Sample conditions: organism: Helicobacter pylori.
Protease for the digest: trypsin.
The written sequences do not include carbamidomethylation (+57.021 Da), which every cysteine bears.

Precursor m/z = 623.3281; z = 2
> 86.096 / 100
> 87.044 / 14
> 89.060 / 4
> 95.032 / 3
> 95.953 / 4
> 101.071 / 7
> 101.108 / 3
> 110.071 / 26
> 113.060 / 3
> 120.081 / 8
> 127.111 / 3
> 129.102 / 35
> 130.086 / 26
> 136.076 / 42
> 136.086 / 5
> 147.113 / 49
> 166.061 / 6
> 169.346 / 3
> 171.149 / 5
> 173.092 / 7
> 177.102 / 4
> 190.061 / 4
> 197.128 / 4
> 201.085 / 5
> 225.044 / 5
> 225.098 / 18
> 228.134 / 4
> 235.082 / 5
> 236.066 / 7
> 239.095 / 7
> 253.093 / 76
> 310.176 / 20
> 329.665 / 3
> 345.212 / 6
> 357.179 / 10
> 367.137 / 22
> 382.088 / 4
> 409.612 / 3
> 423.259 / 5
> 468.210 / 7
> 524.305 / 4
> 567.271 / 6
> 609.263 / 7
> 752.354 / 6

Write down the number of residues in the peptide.
The peptide has 10 residues.

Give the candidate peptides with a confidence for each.
  DHNIEITLYK: 99%

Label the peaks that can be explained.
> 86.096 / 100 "imm. L/I"
> 87.044 / 14 "?"
> 89.060 / 4 "?"
> 95.032 / 3 "?"
> 95.953 / 4 "?"
> 101.071 / 7 "?"
> 101.108 / 3 "imm. K"
> 110.071 / 26 "imm. H"
> 113.060 / 3 "?"
> 120.081 / 8 "?"
> 127.111 / 3 "?"
> 129.102 / 35 "y1-H2O"
> 130.086 / 26 "y1-NH3"
> 136.076 / 42 "imm. Y"
> 136.086 / 5 "?"
> 147.113 / 49 "y1"
> 166.061 / 6 "?"
> 169.346 / 3 "?"
> 171.149 / 5 "?"
> 173.092 / 7 "?"
> 177.102 / 4 "?"
> 190.061 / 4 "?"
> 197.128 / 4 "?"
> 201.085 / 5 "?"
> 225.044 / 5 "?"
> 225.098 / 18 "a2"
> 228.134 / 4 "int. NI"
> 235.082 / 5 "b2-H2O"
> 236.066 / 7 "?"
> 239.095 / 7 "?"
> 253.093 / 76 "b2"
> 310.176 / 20 "y2"
> 329.665 / 3 "?"
> 345.212 / 6 "?"
> 357.179 / 10 "int. NIE"
> 367.137 / 22 "b3"
> 382.088 / 4 "?"
> 409.612 / 3 "?"
> 423.259 / 5 "y3"
> 468.210 / 7 "?"
> 524.305 / 4 "y4"
> 567.271 / 6 "?"
> 609.263 / 7 "b5"
> 752.354 / 6 "?"

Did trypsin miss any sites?
No missed cleavages.